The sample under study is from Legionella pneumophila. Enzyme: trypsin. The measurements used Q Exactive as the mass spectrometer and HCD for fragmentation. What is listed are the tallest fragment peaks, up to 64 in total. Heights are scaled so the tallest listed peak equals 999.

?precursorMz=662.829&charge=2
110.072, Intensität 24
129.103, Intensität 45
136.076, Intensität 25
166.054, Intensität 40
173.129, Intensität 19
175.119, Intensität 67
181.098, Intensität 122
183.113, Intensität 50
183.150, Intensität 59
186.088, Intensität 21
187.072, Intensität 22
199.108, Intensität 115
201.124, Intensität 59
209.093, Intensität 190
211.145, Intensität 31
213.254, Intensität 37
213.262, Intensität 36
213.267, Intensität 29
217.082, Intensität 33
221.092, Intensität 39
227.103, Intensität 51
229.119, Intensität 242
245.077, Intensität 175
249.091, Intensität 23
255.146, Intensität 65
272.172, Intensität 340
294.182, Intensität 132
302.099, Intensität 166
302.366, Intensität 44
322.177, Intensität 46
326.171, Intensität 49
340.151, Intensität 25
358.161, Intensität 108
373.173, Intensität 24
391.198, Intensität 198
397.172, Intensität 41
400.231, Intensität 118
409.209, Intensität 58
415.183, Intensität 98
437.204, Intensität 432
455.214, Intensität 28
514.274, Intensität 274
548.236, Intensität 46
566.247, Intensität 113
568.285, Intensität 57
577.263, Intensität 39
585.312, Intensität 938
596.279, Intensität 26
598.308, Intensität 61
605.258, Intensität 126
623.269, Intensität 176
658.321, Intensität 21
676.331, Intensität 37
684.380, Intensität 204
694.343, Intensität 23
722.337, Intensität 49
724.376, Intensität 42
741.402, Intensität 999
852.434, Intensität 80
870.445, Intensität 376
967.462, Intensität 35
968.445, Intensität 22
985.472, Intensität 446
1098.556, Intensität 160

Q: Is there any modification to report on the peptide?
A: No modification to report.

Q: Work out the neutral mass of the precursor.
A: 1323.643 Da, where the mass equals 2 times (m/z − 1.00728).

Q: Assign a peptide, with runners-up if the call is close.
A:
1. EPLDEGVANQPR, probability 99%

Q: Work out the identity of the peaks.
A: {"y1": 175.12, "y2": 272.17, "y3": 400.23, "y4": 514.27, "y5": 585.31, "y6": 684.38, "y7": 741.40, "y8": 870.45, "y9": 985.47, "y10": 1098.56, "y11++": 598.31, "b2": 227.10, "b4": 455.21, "y2-NH3": 255.15, "y5-NH3": 568.29, "y7-NH3": 724.38, "y8-H2O": 852.43, "y9-H2O": 967.46, "y9-NH3": 968.45, "b2-H2O": 209.09, "b3-H2O": 322.18, "b4-H2O": 437.20, "b5-H2O": 566.25, "b6-H2O": 623.27, "b7-H2O": 722.34, "a2": 199.11, "int PL-CO": 183.15, "int AN": 186.09, "int EG": 187.07, "int LD-CO": 201.12, "int PL": 211.15, "int DE-CO": 217.08, "int LD": 229.12, "int DE": 245.08, "int DEG": 302.10, "int PLD": 326.17, "int LDE-H2O": 340.15, "int LDE": 358.16, "int LDEG": 415.18}

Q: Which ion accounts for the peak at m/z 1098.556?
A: The peak at m/z 1098.556 is assigned to y10, which represents the last 10 residues (LDEGVANQPR), charge 1+.